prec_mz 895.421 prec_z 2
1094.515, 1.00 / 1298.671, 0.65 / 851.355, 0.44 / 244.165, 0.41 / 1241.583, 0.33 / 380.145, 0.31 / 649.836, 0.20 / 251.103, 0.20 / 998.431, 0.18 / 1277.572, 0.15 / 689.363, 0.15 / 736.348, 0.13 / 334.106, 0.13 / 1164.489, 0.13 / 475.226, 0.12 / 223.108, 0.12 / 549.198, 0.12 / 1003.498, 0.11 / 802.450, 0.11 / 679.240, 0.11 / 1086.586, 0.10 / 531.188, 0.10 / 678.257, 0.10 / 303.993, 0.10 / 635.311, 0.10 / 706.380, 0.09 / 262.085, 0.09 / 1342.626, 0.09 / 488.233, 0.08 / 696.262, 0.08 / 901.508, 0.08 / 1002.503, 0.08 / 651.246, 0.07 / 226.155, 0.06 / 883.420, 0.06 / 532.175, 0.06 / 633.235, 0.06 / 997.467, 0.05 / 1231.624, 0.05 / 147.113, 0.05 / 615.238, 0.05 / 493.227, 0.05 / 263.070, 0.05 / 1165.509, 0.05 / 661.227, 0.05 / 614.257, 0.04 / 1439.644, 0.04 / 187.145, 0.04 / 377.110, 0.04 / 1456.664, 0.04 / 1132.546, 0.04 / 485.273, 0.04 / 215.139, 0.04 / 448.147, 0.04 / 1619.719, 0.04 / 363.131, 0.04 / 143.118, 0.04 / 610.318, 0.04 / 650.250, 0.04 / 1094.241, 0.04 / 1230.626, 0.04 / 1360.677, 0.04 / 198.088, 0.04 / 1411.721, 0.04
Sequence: AVGDGILC(cam)N(deam)TYIDSYK 0.30
Measured neutral mass: 1788.827 Da
Peak assignments: 1277.572 [y10], 1164.489 [y9], 147.113 [y1], 1165.509 [b11], 1619.719 [y14], 143.118 [a2]

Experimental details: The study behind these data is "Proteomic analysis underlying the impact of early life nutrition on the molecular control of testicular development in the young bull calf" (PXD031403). Material from Bos taurus was analysed. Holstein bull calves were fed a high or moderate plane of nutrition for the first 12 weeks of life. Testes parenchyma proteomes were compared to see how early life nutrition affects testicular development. Conditions of this sample: material: testes parenchyma. The protease here was trypsin. Instrument: Q Exactive; fragmentation: HCD.